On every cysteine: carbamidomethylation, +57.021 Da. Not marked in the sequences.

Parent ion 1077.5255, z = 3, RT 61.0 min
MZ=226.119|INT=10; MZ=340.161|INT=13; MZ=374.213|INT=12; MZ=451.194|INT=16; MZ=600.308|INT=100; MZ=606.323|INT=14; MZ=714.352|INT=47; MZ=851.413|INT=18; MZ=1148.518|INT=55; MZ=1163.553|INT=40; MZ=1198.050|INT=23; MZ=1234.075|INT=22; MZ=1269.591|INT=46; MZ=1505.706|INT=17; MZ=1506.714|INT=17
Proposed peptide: LLGPQNAAAVFQAQNSDVQDSPQHNPEQAR - fairly high
PTMs: none; Formula: C136H212N44O48; Calculated monoisotopic mass: 3229.5501 Da; Precursor mass error: +1.4 ppm; Intensity explained: 81%; Cleavages seen: 8 of 29; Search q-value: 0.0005; Species: Mus musculus
Matched peaks: 226.119 (int. PQ), 340.161 (int. PQN), 374.213 (y(3)+), 600.308 (y(5)+), 606.323 (b(6)-NH3+), 714.352 (y(6)+), 851.413 (y(7)+), 1148.518 (y(20)++), 1163.553 (y(10)+), 1198.050 (y(21)++), 1505.706 (y(13)+), 1506.714 (y(13)+ 13C)

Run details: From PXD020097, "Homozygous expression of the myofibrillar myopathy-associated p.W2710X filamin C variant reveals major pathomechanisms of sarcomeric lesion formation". Sample from Mus musculus. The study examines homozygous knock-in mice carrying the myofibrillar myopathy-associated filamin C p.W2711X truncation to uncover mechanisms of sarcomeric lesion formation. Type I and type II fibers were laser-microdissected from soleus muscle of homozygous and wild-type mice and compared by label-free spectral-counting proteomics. Experimental condition: material: soleus muscle fiber sarcoplasm, laser-microdissected; extract: tryptic digest. Digested with trypsin. Data were collected on Q Exactive.